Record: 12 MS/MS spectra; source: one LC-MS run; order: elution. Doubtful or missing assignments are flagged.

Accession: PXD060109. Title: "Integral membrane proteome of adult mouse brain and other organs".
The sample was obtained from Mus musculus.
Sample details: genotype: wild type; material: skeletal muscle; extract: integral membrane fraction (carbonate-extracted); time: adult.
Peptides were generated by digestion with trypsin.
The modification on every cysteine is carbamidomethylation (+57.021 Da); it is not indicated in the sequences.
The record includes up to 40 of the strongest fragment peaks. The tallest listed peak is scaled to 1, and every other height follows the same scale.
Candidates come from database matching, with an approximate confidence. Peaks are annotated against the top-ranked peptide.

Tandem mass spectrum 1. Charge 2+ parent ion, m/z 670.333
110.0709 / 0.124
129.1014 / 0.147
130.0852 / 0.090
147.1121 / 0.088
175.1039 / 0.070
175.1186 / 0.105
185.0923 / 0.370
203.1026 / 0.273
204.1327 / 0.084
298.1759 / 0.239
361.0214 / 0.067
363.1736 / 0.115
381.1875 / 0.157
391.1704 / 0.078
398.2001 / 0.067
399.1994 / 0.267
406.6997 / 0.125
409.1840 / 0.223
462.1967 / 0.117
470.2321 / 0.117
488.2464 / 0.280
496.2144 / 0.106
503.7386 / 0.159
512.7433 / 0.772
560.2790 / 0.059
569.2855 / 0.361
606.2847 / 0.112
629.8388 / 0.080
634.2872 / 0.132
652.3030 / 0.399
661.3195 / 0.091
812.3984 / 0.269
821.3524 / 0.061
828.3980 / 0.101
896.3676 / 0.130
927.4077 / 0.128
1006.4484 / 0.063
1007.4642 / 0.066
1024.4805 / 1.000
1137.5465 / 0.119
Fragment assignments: 110.0709 immonium H; 129.1014 y1-H2O; 130.0852 y1-NH3; 147.1121 y1; 185.0923 b2-H2O; 203.1026 b2; 204.1327 y2; 298.1759 b3-H2O; 406.6997 y7++; 503.7386 y9-H2O++; 512.7433 y9++; 560.2790 y10-H2O++; 569.2855 y10++; 661.3195 prec-H2O++; 812.3984 y7; 1007.4642 y9-NH3; 1024.4805 y9; 1137.5465 y10
Sequence: TTLPDGHREEGK
Estimated probability: 0.90
Modified residues: none
Calculated monoisotopic mass: 1338.6528 Da
Matched intensity: 60%
Protein match: Junctophilin-2 (Jph2, Q9ET78)
Organism: Mus musculus
Order taken from the database: P4-D5, G6-E10

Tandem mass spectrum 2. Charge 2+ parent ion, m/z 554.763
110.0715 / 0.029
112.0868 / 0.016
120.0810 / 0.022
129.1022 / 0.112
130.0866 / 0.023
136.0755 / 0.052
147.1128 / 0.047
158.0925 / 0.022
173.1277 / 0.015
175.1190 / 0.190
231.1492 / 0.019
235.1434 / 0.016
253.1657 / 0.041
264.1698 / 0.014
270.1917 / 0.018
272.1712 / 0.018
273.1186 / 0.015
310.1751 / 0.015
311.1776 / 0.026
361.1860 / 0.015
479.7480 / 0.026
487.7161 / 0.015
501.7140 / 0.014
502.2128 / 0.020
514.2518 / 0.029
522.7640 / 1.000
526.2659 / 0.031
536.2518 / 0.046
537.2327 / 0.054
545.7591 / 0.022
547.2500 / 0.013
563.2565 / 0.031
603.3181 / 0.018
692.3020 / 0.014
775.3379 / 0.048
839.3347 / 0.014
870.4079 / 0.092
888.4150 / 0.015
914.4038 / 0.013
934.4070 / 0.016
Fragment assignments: 112.0868 immonium R-NH3; 158.0925 y1-NH3; 175.1190 y1; 253.1657 b2-NH3; 270.1917 b2; 273.1186 y2-NH3; 522.7640 prec-CH4SO++; 545.7591 prec-H2O++; 563.2565 y4; 692.3020 y5; 775.3379 y6-CH4SO; 839.3347 y6; 870.4079 b7-CH4SO; 934.4070 b7
Sequence: LRM[Oxidation]ESWDR
Estimated probability: 0.99
Modified residues: oxidation on M3
Calculated monoisotopic mass: 1107.5131 Da
Matched intensity: 68%
Protein match: NADH dehydrogenase [ubiquinone] 1 beta subcomplex subunit 9 (Ndufb9, Q9CQJ8)
Organism: Mus musculus
Order taken from the database: L1-R2, S5-D7

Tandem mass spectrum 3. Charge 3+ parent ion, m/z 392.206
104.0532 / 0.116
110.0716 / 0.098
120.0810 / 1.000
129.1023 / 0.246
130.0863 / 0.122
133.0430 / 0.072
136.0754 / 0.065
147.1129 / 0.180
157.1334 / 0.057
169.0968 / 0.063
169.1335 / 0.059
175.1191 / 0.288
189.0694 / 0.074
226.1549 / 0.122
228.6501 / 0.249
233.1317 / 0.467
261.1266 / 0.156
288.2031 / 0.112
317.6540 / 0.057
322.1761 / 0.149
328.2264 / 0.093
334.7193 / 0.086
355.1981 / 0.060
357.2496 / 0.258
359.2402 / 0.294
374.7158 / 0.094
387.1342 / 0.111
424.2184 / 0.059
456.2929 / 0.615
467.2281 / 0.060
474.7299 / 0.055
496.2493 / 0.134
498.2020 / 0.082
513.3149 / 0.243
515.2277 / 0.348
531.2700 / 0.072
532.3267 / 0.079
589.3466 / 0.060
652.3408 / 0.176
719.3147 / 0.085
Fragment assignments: 120.0810 immonium F; 133.0430 immonium C(cam); 169.0968 b3-H2O++; 175.1191 y1; 226.1549 b2; 228.6501 y4++; 288.2031 y2; 355.1981 b3; 359.2402 y3; 387.1342 internal PEC; 456.2929 y4; 498.2020 b4-NH3; 513.3149 y5; 515.2277 b4; 719.3147 b6
Sequence: KPECFGPALR
Estimated probability: 0.99
Modified residues: only the fixed ones
Calculated monoisotopic mass: 1173.5965 Da
Matched intensity: 55%
Protein match: Ryanodine receptor 1 (Ryr1, E9PZQ0)
Organism: Mus musculus
Order taken from the database: K1-P2

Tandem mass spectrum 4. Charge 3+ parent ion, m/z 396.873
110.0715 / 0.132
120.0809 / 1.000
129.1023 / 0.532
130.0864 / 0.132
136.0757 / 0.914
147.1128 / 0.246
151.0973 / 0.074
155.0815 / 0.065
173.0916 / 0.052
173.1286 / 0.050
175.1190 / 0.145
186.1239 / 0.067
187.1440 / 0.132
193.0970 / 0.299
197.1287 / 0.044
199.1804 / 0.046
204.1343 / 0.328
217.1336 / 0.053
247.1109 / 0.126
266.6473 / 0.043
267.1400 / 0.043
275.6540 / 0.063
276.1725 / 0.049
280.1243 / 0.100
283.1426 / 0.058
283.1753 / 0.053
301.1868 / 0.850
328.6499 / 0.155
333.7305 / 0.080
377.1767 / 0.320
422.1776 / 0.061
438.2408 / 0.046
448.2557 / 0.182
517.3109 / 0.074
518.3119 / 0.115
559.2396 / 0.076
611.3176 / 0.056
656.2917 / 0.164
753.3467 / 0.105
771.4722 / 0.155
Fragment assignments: 120.0809 immonium F; 129.1023 y1-H2O; 130.0864 y1-NH3; 136.0757 immonium Y; 147.1128 y1; 151.0973 y3++; 155.0815 internal PG; 186.1239 y2-H2O; 204.1343 y2; 267.1400 y7+++; 276.1725 b2; 283.1753 y3-H2O; 301.1868 y3; 448.2557 y4; 611.3176 y5
Sequence: FKNSTYFPGK
Estimated probability: 0.99
Modified residues: none
Calculated monoisotopic mass: 1187.5975 Da
Matched intensity: 63%
Protein match: Band 3 anion transport protein (Slc4a1, P04919)
Organism: Mus musculus
Order taken from the database: F1-K2, S4-T5

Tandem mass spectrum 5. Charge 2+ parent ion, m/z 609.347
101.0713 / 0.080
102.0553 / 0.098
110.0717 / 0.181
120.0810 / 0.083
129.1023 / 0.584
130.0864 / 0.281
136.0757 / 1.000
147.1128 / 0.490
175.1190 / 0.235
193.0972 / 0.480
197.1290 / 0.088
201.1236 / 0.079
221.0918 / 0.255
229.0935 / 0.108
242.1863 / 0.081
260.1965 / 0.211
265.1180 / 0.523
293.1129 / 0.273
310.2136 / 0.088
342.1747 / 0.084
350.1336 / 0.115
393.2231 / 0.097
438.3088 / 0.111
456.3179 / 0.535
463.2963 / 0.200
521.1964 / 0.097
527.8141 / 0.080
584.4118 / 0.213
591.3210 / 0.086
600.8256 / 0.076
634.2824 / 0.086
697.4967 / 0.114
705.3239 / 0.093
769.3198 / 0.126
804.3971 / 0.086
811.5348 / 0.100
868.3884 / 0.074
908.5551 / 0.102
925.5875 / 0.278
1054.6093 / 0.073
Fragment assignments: 102.0553 immonium E; 129.1023 y1-H2O; 130.0864 y1-NH3; 136.0757 immonium Y; 147.1128 y1; 197.1290 internal PV; 229.0935 internal NN; 242.1863 y2-H2O; 260.1965 y2; 265.1180 a2; 293.1129 b2; 310.2136 internal PVL; 342.1747 internal NNL; 438.3088 y4-H2O; 456.3179 y4; 463.2963 y8++; 521.1964 b4; 527.8141 y9++; 584.4118 y5; 634.2824 b5; 697.4967 y6; 811.5348 y7; 908.5551 y8-NH3; 925.5875 y8
Sequence: YENNLKPVLK
Estimated probability: 0.99
Modified residues: none
Calculated monoisotopic mass: 1216.6816 Da
Matched intensity: 72%
Protein match: ATP-binding cassette sub-family C member 9 (Abcc9, P70170)
Organism: Mus musculus
Order taken from the database: P7-V8

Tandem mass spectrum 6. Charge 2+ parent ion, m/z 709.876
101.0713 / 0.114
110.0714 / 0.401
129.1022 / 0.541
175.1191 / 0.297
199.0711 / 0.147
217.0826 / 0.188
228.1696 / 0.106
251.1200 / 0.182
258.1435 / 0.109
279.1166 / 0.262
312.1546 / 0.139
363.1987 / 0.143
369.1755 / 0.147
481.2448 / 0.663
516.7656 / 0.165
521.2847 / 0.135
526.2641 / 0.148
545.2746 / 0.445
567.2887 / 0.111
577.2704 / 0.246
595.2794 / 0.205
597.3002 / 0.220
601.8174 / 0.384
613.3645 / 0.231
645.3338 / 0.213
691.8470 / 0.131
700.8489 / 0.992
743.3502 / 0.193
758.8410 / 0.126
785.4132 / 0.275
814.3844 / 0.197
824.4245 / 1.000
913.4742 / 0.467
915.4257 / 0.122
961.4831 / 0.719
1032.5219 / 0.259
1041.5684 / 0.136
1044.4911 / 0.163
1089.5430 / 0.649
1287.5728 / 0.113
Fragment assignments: 175.1191 y1; 251.1200 a2; 279.1166 b2; 521.2847 y10++; 785.4132 y7; 913.4742 y9; 1041.5684 y10
Sequence: MFVKGAPEGVIDR
Estimated probability: 0.90
Modified residues: none
Calculated monoisotopic mass: 1417.7388 Da
Matched intensity: 15%
Order taken from the database: M1-F2, G5-A6, P7-D12

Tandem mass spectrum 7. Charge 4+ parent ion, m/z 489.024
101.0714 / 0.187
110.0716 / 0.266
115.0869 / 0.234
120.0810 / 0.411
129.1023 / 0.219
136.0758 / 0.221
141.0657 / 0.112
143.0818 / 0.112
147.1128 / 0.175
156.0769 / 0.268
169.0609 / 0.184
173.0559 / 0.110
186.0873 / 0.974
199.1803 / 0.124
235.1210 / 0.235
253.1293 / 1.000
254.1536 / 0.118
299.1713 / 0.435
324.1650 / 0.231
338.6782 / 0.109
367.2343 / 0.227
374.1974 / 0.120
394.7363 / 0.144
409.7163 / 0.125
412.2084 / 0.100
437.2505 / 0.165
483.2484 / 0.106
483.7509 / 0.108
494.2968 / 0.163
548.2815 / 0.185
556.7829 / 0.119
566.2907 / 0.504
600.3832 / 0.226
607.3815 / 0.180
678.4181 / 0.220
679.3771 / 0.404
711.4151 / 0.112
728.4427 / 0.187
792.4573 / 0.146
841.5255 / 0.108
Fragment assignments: 101.0714 immonium Q; 110.0716 immonium H; 115.0869 a2; 120.0810 immonium F; 129.1023 y1-H2O; 143.0818 b2; 147.1128 y1; 409.7163 b8++; 483.2484 b9++; 483.7509 b9++ isotope; 556.7829 b10++; 600.3832 y5; 711.4151 y6-NH3; 728.4427 y6; 841.5255 y7
Sequence: AADGRPLHFFIQTVRPK
Estimated probability: 0.90
Modified residues: none
Calculated monoisotopic mass: 1952.0744 Da
Matched intensity: 29%
Protein match: Myogenesis-regulating glycosidase (Myorg, Q69ZQ1)
Organism: Mus musculus
Order taken from the database: D3-H8, T13-P16

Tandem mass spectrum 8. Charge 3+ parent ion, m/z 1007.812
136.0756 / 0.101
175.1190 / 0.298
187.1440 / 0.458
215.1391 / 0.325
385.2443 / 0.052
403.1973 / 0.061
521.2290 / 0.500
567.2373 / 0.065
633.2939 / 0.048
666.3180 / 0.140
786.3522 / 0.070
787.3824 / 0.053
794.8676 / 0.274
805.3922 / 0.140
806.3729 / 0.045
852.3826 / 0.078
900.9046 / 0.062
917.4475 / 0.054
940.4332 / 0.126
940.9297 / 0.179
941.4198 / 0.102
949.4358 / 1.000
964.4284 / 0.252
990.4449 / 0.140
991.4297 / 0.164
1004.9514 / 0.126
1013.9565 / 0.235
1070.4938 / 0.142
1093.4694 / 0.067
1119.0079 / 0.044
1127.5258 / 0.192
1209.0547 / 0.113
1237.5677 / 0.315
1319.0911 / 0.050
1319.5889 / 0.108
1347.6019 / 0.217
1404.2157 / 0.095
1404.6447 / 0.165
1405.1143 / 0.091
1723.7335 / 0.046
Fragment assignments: 136.0756 immonium Y; 175.1190 y1; 187.1440 a2; 215.1391 b2; 385.2443 b4; 403.1973 y7++; 567.2373 internal PPDQE; 666.3180 y12++; 786.3522 y14-NH3++; 787.3824 y7-H2O; 794.8676 y14++; 805.3922 y7; 852.3826 y15++; 900.9046 y16++; 940.4332 y17-H2O++; 940.9297 y17-NH3++; 949.4358 y17++; 1004.9514 y18-H2O++; 1013.9565 y18++; 1070.4938 y19++; 1119.0079 y20-NH3++; 1127.5258 y20++; 1209.0547 y21++; 1237.5677 y22++; 1319.0911 y23++; 1319.5889 y23++ isotope; 1347.6019 y24++
Sequence: TLLGYGYNIEPPDQEPSQVDSQSRGDR
Estimated probability: 0.99
Modified residues: none
Calculated monoisotopic mass: 3020.4112 Da
Matched intensity: 74%
Protein match: Ryanodine receptor 1 (Ryr1, E9PZQ0)
Organism: Mus musculus
Order taken from the database: T1-L2, Q14-E15, P16-D20, S21-D26

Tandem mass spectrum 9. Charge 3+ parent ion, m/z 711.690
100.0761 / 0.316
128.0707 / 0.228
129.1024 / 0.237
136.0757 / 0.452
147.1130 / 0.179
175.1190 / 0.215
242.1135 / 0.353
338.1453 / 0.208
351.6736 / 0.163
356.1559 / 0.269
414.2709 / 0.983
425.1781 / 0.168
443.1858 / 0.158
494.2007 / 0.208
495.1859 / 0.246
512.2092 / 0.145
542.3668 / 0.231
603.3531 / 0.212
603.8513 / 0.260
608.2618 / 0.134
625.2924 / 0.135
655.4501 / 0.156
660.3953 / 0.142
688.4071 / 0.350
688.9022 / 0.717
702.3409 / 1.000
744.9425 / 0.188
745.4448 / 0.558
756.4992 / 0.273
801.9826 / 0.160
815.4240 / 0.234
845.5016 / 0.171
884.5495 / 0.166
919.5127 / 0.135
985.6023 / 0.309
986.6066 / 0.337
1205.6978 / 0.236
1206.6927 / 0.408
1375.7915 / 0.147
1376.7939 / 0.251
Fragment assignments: 175.1190 y1; 351.6736 y6++; 702.3409 y6; 815.4240 y7
Sequence: TEQLTDSTEISLLPSDIDR
Estimated probability: 0.60

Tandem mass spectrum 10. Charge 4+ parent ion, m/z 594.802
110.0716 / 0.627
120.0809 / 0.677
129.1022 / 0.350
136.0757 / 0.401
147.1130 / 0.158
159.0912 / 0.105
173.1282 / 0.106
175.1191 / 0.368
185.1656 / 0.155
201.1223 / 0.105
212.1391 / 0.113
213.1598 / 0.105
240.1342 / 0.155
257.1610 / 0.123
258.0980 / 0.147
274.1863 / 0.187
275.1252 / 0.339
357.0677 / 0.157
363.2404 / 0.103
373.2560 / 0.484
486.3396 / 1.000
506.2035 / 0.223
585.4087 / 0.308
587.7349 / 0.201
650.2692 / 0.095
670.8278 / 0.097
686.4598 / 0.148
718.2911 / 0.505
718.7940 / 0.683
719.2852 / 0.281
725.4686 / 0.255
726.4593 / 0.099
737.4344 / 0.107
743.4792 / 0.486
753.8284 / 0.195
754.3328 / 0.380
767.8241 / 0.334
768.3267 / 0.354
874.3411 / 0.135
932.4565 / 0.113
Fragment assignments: 110.0716 immonium H; 120.0809 immonium F; 136.0757 immonium Y; 173.1282 internal TV-CO; 175.1191 y1; 185.1656 internal VL-CO; 201.1223 internal TV; 213.1598 internal VL; 257.1610 y2-NH3; 274.1863 y2; 275.1252 b2; 363.2404 y7-H2O++; 373.2560 y3; 486.3396 y4; 506.2035 b8++; 585.4087 y5; 587.7349 b9++; 686.4598 y6; 718.2911 b12++; 718.7940 b12++ isotope; 725.4686 y7-H2O; 726.4593 y7-NH3; 743.4792 y7; 767.8241 b13++; 768.3267 b13++ isotope; 874.3411 b7
Sequence: HHSDFYSHYFGGVVGTVLVVR
Estimated probability: 0.99
Modified residues: none
Calculated monoisotopic mass: 2375.1811 Da
Matched intensity: 78%
Protein match: Amine oxidase [copper-containing] 3 (Aoc3, O70423)
Organism: Mus musculus
Order taken from the database: S3-S7, F10-G12

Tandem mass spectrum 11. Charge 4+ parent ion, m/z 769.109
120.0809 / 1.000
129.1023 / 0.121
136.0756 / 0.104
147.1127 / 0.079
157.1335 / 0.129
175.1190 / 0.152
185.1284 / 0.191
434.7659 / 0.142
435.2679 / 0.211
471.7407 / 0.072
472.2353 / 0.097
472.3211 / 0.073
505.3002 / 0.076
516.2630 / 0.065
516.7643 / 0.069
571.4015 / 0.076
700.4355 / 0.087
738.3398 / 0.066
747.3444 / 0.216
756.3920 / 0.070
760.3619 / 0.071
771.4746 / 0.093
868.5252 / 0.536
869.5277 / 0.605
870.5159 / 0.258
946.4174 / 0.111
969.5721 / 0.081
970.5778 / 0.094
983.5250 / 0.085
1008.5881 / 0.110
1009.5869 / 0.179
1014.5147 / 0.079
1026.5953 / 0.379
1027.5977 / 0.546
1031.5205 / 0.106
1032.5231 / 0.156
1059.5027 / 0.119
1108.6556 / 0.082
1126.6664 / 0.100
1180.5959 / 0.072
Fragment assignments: 120.0809 immonium F; 129.1023 y1-H2O; 136.0756 immonium Y; 147.1127 y1; 756.3920 y6; 946.4174 b8; 983.5250 y8; 1059.5027 b9
Sequence: MKEEEVEALLAGQEDSNGCINYEAFVK
Estimated probability: 0.60
Probably co-isolated: ALIGM[Oxidation]TAGATGAFVGTPAEVALIR/3 at m/z 768.42, with 175.1190 y1; 185.1284 b2; 472.3211 y4; 700.4355 y6; 771.4746 y7; 868.5252 y8; 969.5721 y9; 1026.5953 y10; 1031.5205 b12

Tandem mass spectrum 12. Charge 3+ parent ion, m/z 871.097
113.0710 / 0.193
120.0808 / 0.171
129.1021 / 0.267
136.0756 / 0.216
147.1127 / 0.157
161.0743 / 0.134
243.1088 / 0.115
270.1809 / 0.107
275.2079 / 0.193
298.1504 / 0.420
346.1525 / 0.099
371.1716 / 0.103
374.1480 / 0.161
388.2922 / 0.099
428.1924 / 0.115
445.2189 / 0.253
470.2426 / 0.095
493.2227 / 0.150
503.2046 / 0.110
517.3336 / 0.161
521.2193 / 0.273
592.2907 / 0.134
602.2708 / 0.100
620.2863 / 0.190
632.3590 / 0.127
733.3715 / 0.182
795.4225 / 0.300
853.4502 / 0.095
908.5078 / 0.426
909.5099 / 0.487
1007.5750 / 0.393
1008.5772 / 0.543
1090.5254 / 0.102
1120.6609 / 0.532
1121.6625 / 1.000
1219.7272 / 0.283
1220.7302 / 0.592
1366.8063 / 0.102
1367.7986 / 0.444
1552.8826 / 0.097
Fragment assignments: 120.0808 immonium F; 129.1021 y1-H2O; 136.0756 immonium Y; 147.1127 y1; 270.1809 b3; 853.4502 y16++
Sequence: LGVYDADGDGDFDVDDAKVLLGLTK
Estimated probability: 0.60
Probably co-isolated: GMGGAFVLVLYDEIKK/2 at m/z 870.47, with 275.2079 y2; 374.1480 b5; 388.2922 y3; 517.3336 y4; 521.2193 b6; 620.2863 b7; 632.3590 y5; 733.3715 b8; 795.4225 y6; 908.5078 y7; 1007.5750 y8; 1120.6609 y9; 1219.7272 y10; 1366.8063 y11